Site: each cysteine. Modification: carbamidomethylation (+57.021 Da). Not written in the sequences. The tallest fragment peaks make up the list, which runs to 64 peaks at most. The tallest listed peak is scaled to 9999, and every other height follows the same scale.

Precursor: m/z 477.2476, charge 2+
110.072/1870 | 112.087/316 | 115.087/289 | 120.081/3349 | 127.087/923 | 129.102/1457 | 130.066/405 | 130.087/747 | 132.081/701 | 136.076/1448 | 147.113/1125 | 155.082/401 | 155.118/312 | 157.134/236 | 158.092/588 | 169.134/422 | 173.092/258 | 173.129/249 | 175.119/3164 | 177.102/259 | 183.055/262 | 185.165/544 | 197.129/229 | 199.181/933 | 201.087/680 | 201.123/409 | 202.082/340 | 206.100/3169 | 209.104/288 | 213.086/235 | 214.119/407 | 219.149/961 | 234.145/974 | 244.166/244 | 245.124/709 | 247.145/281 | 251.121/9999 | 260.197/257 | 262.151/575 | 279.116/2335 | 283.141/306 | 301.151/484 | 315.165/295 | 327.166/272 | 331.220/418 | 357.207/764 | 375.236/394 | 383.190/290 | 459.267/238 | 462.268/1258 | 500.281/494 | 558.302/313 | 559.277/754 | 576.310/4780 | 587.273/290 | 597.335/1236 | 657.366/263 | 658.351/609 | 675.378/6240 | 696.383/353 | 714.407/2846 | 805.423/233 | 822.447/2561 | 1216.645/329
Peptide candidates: {"MFVNSLSR": "99%"}
PTMs: none
Theoretical neutral mass: 952.4800 Da
Error: +0.6 ppm
Matched intensity: 61%
Bond coverage: 7 of 7
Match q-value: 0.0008
Matched peaks:
175.12,y1
262.15,y2
375.24,y3
462.27,y4
576.31,y5
675.38,y6
822.45,y7
279.12,b2
158.09,y1-NH3
245.12,y2-NH3
558.30,y5-H2O
657.37,y6-H2O
658.35,y6-NH3
805.42,y7-NH3
251.12,a2
173.13,int(SL-CO)
201.12,int(SL)
202.08,int(NS)
214.12,int(VN)
219.15,int(FV-CO)
247.15,int(FV)
283.14,int(VNS-H2O)
301.15,int(VNS)
315.17,int(NSL)
112.09,R-NH3 immonium
120.08,F immonium

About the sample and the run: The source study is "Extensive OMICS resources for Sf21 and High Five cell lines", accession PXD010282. The study covers Spodoptera frugiperda and Trichoplusia ni. Conditions of this sample: strain: Sf21; material: cells; extract: tryptic peptides, high pH reversed-phase prefractionated; method: MaxQuant Andromeda peak list, HCD FTMS. Proteins were subjected to digestion with trypsin. The software merged each recognised isotope cluster into one peak at charge 1.